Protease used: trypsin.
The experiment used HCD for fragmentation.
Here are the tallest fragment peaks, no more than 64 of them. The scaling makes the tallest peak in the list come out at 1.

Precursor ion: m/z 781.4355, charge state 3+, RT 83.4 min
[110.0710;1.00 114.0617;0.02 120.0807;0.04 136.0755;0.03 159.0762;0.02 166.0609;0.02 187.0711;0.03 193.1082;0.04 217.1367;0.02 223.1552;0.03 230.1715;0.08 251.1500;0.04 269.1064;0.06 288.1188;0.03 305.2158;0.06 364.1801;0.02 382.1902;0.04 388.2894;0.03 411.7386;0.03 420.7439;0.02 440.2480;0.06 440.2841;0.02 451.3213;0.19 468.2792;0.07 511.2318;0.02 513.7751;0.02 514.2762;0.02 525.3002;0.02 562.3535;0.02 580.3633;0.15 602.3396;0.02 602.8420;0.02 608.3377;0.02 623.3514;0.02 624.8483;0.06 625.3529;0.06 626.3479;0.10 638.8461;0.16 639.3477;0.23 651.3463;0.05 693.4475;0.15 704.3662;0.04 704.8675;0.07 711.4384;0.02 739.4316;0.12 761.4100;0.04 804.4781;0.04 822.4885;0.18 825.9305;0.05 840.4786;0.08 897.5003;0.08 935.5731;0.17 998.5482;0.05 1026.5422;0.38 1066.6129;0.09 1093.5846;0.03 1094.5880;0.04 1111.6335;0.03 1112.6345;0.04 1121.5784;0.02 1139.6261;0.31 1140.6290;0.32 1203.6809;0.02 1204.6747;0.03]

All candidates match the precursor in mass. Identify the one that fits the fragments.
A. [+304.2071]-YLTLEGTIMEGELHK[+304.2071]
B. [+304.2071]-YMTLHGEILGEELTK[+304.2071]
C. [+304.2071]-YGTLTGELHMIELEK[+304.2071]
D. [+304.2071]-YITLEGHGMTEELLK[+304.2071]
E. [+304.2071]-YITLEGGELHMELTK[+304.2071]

(C)
A count of matched b and y ions gives 2 for A, 2 for B, 18 for C, 4 for D and 2 for E.

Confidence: firm, 99%
Explained peaks: 110.0710 imm(H); 136.0755 imm(Y); 159.0762 int(GT); 187.0711 int(GE); 223.1552 int(LH-CO); 251.1500 int(LH); 269.1064 int(HM); 288.1188 int(TGE); 305.2158 whole tag; 382.1902 int(LHM); 440.2841 a1; 451.3213 y1; 468.2792 b1; 511.2318 int(ELHM); 525.3002 b2; 562.3535 y2-H2O; 580.3633 y2; 602.3396 y7^2; 602.8420 y7^2 13C; 608.3377 b3-H2O; 626.3479 b3; 638.8461 b9^2; 639.3477 b9^2 13C; 693.4475 y3; 704.3662 b10^2; 711.4384 a4; 739.4316 b4; 804.4781 y4-H2O; 822.4885 y4; 840.4786 b5; 897.5003 b6; 935.5731 y5; 998.5482 a7; 1026.5422 b7; 1066.6129 y6; 1111.6335 a8; 1112.6345 a8 13C; 1139.6261 b8; 1140.6290 b8 13C; 1203.6809 y7; 1204.6747 y7 13C